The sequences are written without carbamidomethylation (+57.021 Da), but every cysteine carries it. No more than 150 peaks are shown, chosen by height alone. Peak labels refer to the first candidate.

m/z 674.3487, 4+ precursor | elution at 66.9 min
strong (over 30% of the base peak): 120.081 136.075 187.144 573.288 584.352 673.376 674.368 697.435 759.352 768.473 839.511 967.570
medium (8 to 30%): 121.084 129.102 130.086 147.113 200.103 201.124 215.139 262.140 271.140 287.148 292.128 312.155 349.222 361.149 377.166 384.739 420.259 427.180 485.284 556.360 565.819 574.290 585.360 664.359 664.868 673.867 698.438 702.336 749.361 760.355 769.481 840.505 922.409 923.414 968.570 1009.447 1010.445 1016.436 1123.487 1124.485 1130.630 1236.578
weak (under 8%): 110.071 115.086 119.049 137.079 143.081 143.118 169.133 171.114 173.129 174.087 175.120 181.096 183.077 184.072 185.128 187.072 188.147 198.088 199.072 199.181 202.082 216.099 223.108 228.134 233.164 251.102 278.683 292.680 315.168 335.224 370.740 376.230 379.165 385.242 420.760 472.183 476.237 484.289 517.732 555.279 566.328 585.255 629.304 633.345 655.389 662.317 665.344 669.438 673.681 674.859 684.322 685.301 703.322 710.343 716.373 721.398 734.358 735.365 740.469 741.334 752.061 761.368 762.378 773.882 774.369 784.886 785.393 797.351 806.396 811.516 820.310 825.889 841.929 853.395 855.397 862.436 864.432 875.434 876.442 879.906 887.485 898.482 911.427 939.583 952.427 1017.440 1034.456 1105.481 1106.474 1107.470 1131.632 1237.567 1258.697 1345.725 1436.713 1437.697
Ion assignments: 147.113 = y1, 262.140 = y2, 377.166 = y3, 476.237 = y4, 573.288 = y5, 287.148 = y5^2+, 702.336 = y6, 759.352 = y7, 922.409 = y8, 1009.447 = y9, 1123.487 = y10, 1236.578 = y11, 485.284 = b4, 584.352 = b5, 292.680 = b5^2+, 697.435 = b6, 349.222 = b6^2+, 768.473 = b7, 384.739 = b7^2+, 839.511 = b8, 420.259 = b8^2+, 967.570 = b9, 484.289 = b9^2+, 1130.630 = b10, 565.819 = b10^2+, 1258.697 = b11, 1345.725 = b12, 129.102 = y1-18, 130.086 = y1-17, 555.279 = y5-18, 684.322 = y6-18, 685.301 = y6-17, 741.334 = y7-18, 1105.481 = y10-18, 710.343 = y13-17^2+, 773.882 = y14-18^2+, 774.369 = y14-17^2+, 855.397 = y15-18^2+, 376.230 = b7-17^2+, 664.359 = b12-18^2+, 721.398 = b13-17^2+, 556.360 = a5, 669.438 = a6, 811.516 = a8, 115.086 = internal-AA-28, 143.081 = internal-AA, 173.129 = internal-SL-28, 174.087 = internal-NS-28, 184.072 = internal-NS-18, 185.128 = internal-LA, 187.072 = internal-GE, 198.088 = internal-QS-18, 200.103 = internal-AQ, 201.124 = internal-SL, 202.082 = internal-NS, 216.099 = internal-QS, 223.108 = internal-SY-28, 228.134 = internal-IN, 251.102 = internal-SY, 271.140 = internal-AAQ, 292.128 = internal-QY, 312.155 = internal-PVD, 315.168 = internal-LNS, 427.180 = internal-PVDD, 136.075 = immonium Y, 137.079 = immonium Y iso1, 385.242 = b7^2+ iso1, 420.760 = b8^2+ iso1, 574.290 = y5 iso1, 585.360 = b5 iso1, 698.438 = b6 iso1, 760.355 = y7 iso1, 769.481 = b7 iso1, 923.414 = y8 iso1, 968.570 = b9 iso1, 1010.445 = y9 iso1, 1124.485 = y10 iso1, 1131.632 = b10 iso1
Peptide: TRINVLAAQYQSLLNSYGEPVDDK
Confidence in the match: confident, 99%
Competing matches: none
Molecular formula: C118H188N32O40
Mass error: -0.1 ppm
Matched intensity: 67%
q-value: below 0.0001

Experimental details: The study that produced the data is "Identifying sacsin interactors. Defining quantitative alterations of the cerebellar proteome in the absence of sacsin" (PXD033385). The study covers Homo sapiens and Mus musculus. Recorded for this sample: strain: C57BL/6; material: cerebellum; genotype: wild type; extract: whole tissue lysate (8 M urea); method: Orbitrap Exploris 480. Digestion: trypsin. Spectra were acquired by HCD fragmentation.